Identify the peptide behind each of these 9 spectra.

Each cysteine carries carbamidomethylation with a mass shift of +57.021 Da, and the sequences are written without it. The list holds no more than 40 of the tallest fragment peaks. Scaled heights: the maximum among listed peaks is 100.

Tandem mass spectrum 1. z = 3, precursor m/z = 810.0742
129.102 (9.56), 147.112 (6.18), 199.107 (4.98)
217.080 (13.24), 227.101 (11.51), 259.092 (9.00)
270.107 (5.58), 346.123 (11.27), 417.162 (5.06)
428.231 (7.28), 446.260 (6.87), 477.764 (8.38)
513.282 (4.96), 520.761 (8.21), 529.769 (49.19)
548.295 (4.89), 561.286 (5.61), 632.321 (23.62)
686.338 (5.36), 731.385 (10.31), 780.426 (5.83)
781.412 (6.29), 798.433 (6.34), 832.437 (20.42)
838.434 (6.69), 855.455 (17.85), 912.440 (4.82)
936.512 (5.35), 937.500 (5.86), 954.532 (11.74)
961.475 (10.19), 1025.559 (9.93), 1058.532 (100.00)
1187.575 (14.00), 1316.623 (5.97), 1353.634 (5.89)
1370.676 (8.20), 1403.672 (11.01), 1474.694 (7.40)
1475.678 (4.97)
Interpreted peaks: y_1 at 147.112, y_4 at 446.260, y_5 at 561.286, y_6 at 632.321, y_7 at 731.385, y_8 at 832.437, y_9 at 961.475, y_10 at 1058.532, y_10++ at 529.769, y_11 at 1187.575, y_12 at 1316.623, y_14 at 1474.694, b_7 at 798.433, b_8 at 855.455, b_8++ at 428.231, b_9 at 954.532, b_9++ at 477.764, b_10 at 1025.559, b_10++ at 513.282, b_13 at 1370.676, y_1-H2O at 129.102, y_10-H2O++ at 520.761, b_7-H2O at 780.426, b_7-NH3 at 781.412, b_8-NH3 at 838.434, b_9-H2O at 936.512, b_9-NH3 at 937.500, internal EP-CO at 199.107, internal SE at 217.080, internal EP at 227.101, internal EE at 259.092, internal SEE at 346.123, internal ASEE at 417.162
Assignment: QKVEEALGVASEEPETVADEAVK (confident)
Molecular formula: C103H170N26O41
Share of listed intensity explained: 91%
Bonds covered: 14 of 22
Observed mass: 2427.201 Da

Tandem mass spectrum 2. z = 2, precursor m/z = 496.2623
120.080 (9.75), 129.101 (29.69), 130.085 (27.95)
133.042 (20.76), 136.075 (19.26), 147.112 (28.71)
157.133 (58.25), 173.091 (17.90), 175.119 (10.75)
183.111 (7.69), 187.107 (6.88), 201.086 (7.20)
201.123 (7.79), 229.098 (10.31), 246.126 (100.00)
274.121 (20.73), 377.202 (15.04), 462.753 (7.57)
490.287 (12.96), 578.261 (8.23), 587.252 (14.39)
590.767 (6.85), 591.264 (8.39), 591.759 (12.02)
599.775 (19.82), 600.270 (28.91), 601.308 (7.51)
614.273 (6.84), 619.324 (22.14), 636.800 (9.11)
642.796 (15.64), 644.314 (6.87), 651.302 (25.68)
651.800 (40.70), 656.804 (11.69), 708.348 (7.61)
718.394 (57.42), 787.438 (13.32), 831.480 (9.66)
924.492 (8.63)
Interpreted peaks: y_1 at 147.112, y_3 at 377.202, y_4 at 490.287, y_5 at 619.324, y_6 at 718.394, y_7 at 831.480, b_2 at 274.121, y_1-H2O at 129.101, y_1-NH3 at 130.085, y_5-H2O at 601.308, a_1 at 133.042, a_2 at 246.126
Assignment: CLVELTEK (confident)
Molecular formula: C42H74N10O15S
Share of listed intensity explained: 46%
Bonds covered: 6 of 7
Observed mass: 990.510 Da

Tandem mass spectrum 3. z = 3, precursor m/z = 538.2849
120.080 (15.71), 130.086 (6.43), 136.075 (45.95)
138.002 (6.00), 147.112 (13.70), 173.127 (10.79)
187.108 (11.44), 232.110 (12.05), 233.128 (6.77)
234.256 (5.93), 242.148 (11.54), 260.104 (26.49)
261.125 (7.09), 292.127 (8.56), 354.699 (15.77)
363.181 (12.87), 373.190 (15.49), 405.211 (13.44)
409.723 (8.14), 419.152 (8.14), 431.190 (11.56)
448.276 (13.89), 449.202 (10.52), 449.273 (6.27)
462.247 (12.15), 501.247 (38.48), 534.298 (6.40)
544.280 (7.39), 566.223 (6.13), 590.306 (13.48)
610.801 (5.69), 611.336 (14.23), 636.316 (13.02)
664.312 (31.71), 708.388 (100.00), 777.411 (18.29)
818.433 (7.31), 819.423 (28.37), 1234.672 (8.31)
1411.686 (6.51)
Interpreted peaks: y_1 at 147.112, y_4 at 448.276, y_5 at 611.336, y_6 at 708.388, y_6++ at 354.699, b_2 at 260.104, b_3 at 373.190, b_4 at 501.247, b_5 at 664.312, y_1-NH3 at 130.086, y_7-H2O at 818.433, y_7-NH3 at 819.423, y_7-H2O++ at 409.723, a_2 at 232.110, a_5 at 636.316, internal PY-CO at 233.128, internal LQ at 242.148, internal PY at 261.125, internal QY at 292.127, internal LQY at 405.211, internal PYST at 449.202, imm. Y at 136.075
Assignment: CVLQYLQPYSTIK (confident)
Molecular formula: C74H117N17O21S
Share of listed intensity explained: 72%
Bonds covered: 8 of 12
Observed mass: 1611.833 Da

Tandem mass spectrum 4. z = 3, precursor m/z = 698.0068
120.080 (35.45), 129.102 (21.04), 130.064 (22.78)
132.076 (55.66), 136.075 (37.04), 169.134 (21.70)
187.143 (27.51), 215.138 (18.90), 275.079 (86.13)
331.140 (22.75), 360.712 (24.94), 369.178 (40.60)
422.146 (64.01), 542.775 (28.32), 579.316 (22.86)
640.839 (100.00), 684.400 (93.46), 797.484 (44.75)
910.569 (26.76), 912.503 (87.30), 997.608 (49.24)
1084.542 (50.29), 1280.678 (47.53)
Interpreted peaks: y_5 at 579.316, y_8 at 912.503, y_10 at 1084.542, y_10++ at 542.775, y_12 at 1280.678, y_12++ at 640.839, b_2 at 275.079, b_3 at 422.146, imm. F at 120.080, imm. Y at 136.075
Assignment: NCFLYNPVGDPVHSFGLR (probable)
Molecular formula: C95H138N26O26S
Share of listed intensity explained: 54%
Bonds covered: 6 of 17
Observed mass: 2090.999 Da

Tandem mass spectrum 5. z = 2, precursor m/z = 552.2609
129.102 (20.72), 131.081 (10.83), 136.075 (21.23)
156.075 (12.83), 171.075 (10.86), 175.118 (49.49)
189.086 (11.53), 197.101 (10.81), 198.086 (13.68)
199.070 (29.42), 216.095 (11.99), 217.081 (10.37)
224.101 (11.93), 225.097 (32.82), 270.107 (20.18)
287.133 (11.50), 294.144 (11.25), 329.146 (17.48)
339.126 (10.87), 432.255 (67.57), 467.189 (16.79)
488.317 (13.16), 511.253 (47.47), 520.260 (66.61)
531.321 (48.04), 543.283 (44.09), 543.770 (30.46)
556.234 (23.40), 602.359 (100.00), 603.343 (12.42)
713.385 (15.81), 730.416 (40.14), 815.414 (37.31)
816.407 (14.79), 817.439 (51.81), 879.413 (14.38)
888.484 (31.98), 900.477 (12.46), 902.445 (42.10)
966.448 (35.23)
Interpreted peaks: y_1 at 175.118, y_4 at 488.317, y_5 at 603.343, y_7 at 879.413, y_8 at 966.448, b_2 at 225.097, a_2 at 197.101, precursor-CH4SO++ at 520.260
Assignment: HSM[Oxidation]EDLISR (confident)
Molecular formula: C44H74N14O17S
Share of listed intensity explained: 21%
Bonds covered: 5 of 8
Observed mass: 1102.507 Da

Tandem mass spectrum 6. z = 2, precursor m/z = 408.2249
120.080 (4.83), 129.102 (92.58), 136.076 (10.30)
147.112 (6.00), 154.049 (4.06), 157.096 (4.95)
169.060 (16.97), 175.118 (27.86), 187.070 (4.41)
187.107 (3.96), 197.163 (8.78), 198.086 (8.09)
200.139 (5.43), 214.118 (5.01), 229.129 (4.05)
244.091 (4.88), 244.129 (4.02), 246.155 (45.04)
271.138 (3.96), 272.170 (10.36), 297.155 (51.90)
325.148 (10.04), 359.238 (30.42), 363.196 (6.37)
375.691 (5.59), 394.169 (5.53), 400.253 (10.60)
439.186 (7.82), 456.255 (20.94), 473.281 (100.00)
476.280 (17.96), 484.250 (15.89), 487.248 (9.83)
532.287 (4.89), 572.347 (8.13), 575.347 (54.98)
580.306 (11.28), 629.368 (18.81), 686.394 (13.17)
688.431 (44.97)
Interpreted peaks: y_1 at 175.118, y_2 at 246.155, y_3 at 359.238, y_4 at 473.281, y_5 at 572.347, y_6 at 629.368, y_7 at 686.394, b_2 at 187.070, b_3 at 244.091, y_2-NH3 at 229.129, y_4-NH3 at 456.255, b_2-H2O at 169.060, b_4-H2O at 325.148, internal GV-CO at 129.102, internal GV at 157.096, internal VN at 214.118, internal GVN at 271.138
Assignment: EGGVNIAR (probable)
Molecular formula: C33H58N12O12
Share of listed intensity explained: 57%
Bonds covered: 7 of 7
Observed mass: 814.435 Da

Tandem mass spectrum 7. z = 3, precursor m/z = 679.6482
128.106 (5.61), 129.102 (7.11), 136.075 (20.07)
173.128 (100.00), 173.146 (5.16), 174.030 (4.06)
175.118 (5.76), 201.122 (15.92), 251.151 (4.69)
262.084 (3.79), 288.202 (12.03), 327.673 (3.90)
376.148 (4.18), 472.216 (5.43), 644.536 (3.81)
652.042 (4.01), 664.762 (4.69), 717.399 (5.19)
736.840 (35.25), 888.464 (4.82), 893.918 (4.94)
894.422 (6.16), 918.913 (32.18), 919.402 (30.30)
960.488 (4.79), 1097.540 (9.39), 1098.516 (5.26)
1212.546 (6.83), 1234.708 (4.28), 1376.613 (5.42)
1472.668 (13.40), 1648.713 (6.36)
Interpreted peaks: y_1 at 175.118, y_2 at 288.202, y_7 at 960.488, y_8 at 1097.540, y_9 at 1212.546, y_11 at 1472.668, y_11++ at 736.840, y_15++ at 918.913, b_2 at 201.122, a_2 at 173.128, internal PYD at 376.148, imm. Y at 136.075
Assignment: TVGGSYPYDHDEWLELR (probable)
Molecular formula: C92H129N23O30
Share of listed intensity explained: 68%
Bonds covered: 7 of 16
Observed mass: 2035.923 Da

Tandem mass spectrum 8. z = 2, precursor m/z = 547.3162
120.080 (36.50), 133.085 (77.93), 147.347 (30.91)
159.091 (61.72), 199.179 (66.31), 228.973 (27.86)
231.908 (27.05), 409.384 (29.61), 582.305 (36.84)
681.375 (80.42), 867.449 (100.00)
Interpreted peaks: y_4 at 582.305, y_5 at 681.375, y_6 at 867.449, a_2 at 199.179, imm. W at 159.091
Assignment: LLWVYMIR (probable)
Molecular formula: C54H84N12O10S
Share of listed intensity explained: 60%
Bonds covered: 3 of 7
Observed mass: 1092.618 Da

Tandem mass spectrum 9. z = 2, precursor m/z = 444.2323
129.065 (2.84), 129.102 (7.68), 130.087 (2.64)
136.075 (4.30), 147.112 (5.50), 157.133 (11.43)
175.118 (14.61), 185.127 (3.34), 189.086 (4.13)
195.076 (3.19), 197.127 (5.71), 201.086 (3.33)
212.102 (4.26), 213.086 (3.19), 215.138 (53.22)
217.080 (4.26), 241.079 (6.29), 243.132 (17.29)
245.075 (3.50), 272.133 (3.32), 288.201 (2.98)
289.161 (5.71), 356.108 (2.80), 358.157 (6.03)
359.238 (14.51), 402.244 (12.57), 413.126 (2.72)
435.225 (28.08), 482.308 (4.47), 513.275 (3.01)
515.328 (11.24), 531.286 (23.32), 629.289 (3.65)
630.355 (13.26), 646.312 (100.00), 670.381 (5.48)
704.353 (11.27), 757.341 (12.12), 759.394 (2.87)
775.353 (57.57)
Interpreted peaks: y_1 at 175.118, y_2 at 288.201, y_3 at 359.238, y_5 at 515.328, y_6 at 630.355, y_7 at 759.394, b_2-NH3 at 241.079, b_3-NH3 at 356.108, b_4-NH3 at 413.126, precursor-H2O++ at 435.225
Assignment: QEDGVALR (confident)
Molecular formula: C36H62N12O14
Share of listed intensity explained: 20%
Bonds covered: 6 of 7
Observed mass: 886.450 Da

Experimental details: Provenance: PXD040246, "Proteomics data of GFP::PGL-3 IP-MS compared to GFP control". The sample is from Caenorhabditis elegans. Sample details: material: embryos; treatment: heat stress (26 °C); extract: GFP-Trap immunoprecipitation. Digestion protease: trypsin. Note that the data were acquired on Orbitrap Exploris 480 with HCD fragmentation.